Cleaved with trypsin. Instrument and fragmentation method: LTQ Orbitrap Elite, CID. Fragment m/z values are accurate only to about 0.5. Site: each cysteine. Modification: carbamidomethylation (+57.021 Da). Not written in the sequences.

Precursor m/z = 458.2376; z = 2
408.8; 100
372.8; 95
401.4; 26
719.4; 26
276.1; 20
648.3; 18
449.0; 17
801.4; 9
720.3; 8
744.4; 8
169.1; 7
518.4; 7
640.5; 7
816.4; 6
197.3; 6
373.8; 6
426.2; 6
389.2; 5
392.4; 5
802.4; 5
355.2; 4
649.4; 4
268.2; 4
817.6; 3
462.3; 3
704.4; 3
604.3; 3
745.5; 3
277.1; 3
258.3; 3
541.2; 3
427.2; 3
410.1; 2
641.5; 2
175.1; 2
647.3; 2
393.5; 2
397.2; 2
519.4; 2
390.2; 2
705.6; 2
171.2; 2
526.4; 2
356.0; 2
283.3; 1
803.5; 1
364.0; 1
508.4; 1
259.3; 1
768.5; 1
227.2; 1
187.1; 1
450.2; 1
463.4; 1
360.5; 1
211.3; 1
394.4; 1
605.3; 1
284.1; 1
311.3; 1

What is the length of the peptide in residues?
8 residues long.

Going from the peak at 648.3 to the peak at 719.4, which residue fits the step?
The residue mass of alanine (A) is 71.0, which matches the gap of 71.1.

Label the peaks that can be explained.
175.1 y1+ +R, 276.1 y2+ +T, 462.3 y4+ +GE, 648.3 y5+ +W, 719.4 y6+ +A, 816.4 y7+ +P, 408.8 y7++, 197.3 b2+ +VP, 268.2 b3+ +A, 169.1 a2+, 449.0 prec-H2O++, 463.4 y4+ iso1, 649.4 y5+ iso1, 720.3 y6+ iso1, 817.6 y7+ iso1

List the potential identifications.
1) VPAWGETR	99%

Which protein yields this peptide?
Isoleucine--tRNA ligase (ileS, A0A7V9Z528), residues 432 to 439.